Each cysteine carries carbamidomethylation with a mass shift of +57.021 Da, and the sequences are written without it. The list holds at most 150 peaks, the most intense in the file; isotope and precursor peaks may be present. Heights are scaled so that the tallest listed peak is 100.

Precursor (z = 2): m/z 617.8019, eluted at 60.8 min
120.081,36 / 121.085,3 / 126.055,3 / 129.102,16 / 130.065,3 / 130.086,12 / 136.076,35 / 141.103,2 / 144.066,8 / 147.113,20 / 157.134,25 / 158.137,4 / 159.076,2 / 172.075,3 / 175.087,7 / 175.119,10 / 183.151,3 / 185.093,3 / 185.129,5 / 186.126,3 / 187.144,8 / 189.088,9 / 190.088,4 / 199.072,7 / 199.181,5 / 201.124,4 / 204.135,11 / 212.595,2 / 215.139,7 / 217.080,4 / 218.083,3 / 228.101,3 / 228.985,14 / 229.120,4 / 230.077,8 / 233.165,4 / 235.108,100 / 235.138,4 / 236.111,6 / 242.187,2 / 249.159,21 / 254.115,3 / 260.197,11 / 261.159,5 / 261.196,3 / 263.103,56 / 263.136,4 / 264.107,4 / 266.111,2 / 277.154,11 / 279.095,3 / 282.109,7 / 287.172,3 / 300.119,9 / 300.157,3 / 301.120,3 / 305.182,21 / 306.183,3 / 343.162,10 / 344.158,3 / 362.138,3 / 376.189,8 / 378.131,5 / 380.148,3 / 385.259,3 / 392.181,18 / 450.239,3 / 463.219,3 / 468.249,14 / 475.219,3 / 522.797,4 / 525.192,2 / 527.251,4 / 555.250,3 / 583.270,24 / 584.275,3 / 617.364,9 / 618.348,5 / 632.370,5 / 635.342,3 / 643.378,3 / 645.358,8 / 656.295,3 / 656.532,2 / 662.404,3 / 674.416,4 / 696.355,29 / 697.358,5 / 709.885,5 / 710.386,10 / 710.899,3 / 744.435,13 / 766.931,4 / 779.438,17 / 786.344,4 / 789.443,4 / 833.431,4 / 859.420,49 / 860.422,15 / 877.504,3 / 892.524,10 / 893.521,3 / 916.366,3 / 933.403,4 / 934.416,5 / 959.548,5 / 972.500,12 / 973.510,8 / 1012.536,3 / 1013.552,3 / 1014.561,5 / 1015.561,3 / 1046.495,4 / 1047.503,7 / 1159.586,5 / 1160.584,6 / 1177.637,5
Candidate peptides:
1. DFIYIDYTGK, probability 0.99
Elemental formula: C59H83N11O18
Precursor error: -2.0 ppm
Share of listed intensity explained: 57%
Bonds covered: 8 of 9
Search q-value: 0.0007
Observed mass: 1233.589 Da
Peak annotations: 120.081 [imm. F] | 121.085 [imm. F iso1] | 129.102 [y1-H2O] | 130.086 [y1-NH3] | 136.076 [imm. Y] | 147.113 [y1] | 159.076 [int(TG)] | 186.126 [y2-H2O] | 201.124 [int(ID-CO)] | 204.135 [y2] | 229.120 [int(ID)] | 233.165 [int(FI-CO)] | 235.108 [a2] | 236.111 [a2 iso1] | 249.159 [int(IY-CO)] | 261.159 [int(FI)] | 263.103 [b2] | 264.107 [b2 iso1] | 277.154 [int(IY)] | 279.095 [int(DY)] | 287.172 [y3-H2O] | 305.182 [y3] | 306.183 [y3 iso1] | 376.189 [b3] | 380.148 [int(DYT)] | 392.181 [int(YID)] | 450.239 [y4-H2O] | 468.249 [y4] | 583.270 [y5] | 584.275 [y5 iso1] | 696.355 [y6] | 697.358 [y6 iso1] | 859.420 [y7] | 860.422 [y7 iso1] | 972.500 [y8] | 973.510 [y8 iso1]

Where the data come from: Sample conditions: organism: Metallosphaera javensis and Candidatus Micrarchaeota ARM-1; material: whole cells; treatment: co-culture with symbiont ARM-1. The peptides come from proteins digested with trypsin. Instrument = Orbitrap Exploris 480; fragmentation = HCD.